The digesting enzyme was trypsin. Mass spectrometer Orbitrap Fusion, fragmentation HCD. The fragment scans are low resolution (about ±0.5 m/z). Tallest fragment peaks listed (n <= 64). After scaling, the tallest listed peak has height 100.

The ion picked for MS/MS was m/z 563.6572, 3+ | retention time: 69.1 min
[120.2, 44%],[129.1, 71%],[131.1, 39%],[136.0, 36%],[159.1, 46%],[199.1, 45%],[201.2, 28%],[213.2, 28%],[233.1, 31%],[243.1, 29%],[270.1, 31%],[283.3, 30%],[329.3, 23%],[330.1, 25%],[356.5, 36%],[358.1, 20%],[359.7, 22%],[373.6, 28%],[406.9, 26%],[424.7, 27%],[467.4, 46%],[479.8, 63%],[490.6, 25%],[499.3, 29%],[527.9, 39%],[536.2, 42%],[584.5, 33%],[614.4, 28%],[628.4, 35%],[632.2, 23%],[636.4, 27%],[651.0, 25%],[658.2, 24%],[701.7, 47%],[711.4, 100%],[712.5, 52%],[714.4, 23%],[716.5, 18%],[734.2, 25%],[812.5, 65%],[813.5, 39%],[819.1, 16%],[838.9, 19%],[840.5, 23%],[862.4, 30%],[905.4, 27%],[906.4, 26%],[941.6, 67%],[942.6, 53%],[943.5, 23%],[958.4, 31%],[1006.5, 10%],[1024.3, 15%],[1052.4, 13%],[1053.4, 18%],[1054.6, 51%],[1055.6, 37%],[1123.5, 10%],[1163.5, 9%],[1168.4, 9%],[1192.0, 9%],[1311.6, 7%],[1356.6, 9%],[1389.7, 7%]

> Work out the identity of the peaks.
614.4: y5
711.4: y6
356.5: y6^2
812.5: y7
406.9: y7^2
941.6: y8
1054.6: y9
527.9: y9^2
584.5: y10^2
701.7: y12^2
159.1: b2
129.1: y1-18
131.1: a2
120.2: F immonium
712.5: y6 iso1
813.5: y7 iso1
1055.6: y9 iso1

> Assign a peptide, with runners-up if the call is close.
ASEFSLLETPLVVRK
Match confidence: confident, 99%